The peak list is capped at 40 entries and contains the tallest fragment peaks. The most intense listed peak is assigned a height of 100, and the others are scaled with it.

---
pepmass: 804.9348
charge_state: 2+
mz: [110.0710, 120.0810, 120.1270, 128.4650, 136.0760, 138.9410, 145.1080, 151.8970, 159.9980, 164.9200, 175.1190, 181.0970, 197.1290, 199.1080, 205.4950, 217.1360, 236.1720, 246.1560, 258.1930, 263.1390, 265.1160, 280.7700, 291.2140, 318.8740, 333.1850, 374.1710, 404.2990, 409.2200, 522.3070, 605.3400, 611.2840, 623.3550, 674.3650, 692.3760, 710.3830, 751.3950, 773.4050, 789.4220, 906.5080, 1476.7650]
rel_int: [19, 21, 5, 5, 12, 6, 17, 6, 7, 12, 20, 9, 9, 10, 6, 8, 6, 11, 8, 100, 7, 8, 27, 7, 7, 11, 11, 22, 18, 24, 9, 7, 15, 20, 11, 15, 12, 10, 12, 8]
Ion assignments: y2 (263.14), b4-H2O (605.34), b2 (409.22), immonium F (120.08), b5-H2O (692.38), b3 (522.31), intact tag (145.11), b7 (906.51), immonium Y (136.08), b5 (710.38), b1 (246.16), internal PT (199.11), b6-H2O (789.42), internal PV (197.13), internal PT-H2O (181.10), b4 (623.36)
Leading candidate: [iTRAQ4plex]-TYLTSPVLEPTPF (confidence 99%)
Modified residues: an iTRAQ 4-plex tag on the N-terminus | Chemical formula: C74[13C]3H117N14[15N]O22 | Theoretical neutral mass: 1607.8569 Da | Precursor error: -1.1 ppm | Share of listed intensity explained: 56% | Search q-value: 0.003 | Precursor neutral mass: 1607.855 Da

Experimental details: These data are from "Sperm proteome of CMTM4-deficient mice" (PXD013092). organism=Mus musculus. The sample: material: sperm; itraq mix: Cmtm4 knockout and wild type. The peptides come from proteins digested with trypsin. The mass spectrometer was Q Exactive.